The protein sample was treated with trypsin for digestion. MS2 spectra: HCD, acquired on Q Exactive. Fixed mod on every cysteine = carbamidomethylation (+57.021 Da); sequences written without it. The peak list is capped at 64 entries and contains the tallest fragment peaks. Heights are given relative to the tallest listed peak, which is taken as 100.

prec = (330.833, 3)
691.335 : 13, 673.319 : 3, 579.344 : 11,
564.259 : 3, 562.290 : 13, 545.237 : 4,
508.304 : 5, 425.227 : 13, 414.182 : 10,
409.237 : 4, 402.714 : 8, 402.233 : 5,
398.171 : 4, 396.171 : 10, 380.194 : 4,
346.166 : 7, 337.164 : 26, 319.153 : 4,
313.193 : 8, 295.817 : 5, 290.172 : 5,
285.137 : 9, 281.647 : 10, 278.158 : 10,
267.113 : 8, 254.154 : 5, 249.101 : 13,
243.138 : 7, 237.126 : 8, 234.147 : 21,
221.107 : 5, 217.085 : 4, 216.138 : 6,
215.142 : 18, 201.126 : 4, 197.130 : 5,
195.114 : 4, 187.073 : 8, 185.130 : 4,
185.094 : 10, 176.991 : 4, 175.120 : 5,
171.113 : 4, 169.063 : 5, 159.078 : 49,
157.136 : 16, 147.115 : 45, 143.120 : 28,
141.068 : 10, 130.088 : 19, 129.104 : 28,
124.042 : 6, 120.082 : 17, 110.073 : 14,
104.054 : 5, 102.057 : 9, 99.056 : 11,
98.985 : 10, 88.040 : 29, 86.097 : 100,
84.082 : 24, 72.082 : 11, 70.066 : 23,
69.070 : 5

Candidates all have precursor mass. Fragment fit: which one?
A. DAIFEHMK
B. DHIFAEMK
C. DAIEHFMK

Candidate C. Matches (b and y ions) = 6 for A, 2 for B and 9 for C.

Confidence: 0.99
Labelled peaks:
imm L/I: 86.097
a2: 159.078
y1: 147.115
a1: 88.040
y1-H2O: 129.104
y5-H2O^2: 337.164
imm K-NH3: 84.082
y1-NH3: 130.088
internal IE-CO: 215.142
imm F: 120.082
internal AI-CO: 157.136
imm H: 110.073
internal EH-H2O: 249.101
y5: 691.335
y3: 425.227
y4: 562.290
internal EHF-H2O: 396.171
y4^2: 281.647
internal EHF: 414.182
y2: 278.158
internal HF: 285.137
imm E: 102.057
internal EH: 267.113
b2: 187.073
y6^2: 402.714
y5^2: 346.166
internal IE: 243.138
b2-H2O: 169.063
imm M: 104.054
internal AI: 185.130
y5-H2O: 673.319